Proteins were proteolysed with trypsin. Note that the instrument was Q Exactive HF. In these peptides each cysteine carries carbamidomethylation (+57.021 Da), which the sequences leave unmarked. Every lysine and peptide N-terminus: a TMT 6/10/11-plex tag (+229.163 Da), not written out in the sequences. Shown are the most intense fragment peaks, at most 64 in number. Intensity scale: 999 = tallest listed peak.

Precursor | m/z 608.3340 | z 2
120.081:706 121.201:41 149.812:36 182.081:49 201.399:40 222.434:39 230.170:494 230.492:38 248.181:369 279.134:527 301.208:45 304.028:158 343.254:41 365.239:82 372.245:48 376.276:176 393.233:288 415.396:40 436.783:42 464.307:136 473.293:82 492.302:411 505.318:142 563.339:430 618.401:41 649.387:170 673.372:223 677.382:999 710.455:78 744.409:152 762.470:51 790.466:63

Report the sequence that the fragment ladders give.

Precursor record: m/z 608.3340 | charge 2+ | neutral mass 1214.653 Da.

Here is the b series, read from the N-terminus and starting from a proton (1.007):
b1 393.233: +392.226 = Y with the terminal +229.16
b2 492.302: +99.069 = V
b3 563.339: +71.037 = A
b4 677.382: +114.043 = N
b5 790.466: +113.084 = L/I
Last b -> MH+ - H2O (whole peptide): 407.18 = a gap (residues unknown)

These singly charged ions give only part of the sequence: YVANL(407.18 Da). L stands for leucine or isoleucine, which have the same mass.

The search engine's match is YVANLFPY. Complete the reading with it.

- FPY: calculated 407.185, observed 407.18
Peptide mass: 1214.654 Da (calculated).

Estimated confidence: 99%
Explained peaks:
imm(F) 120.081
y1 182.081
tag ion 230.170
y2 279.134
a1 365.239
b1 393.233
a2 464.307
b2 492.302
b3 563.339
a4 649.387
b4 677.382
a5 762.470
b5 790.466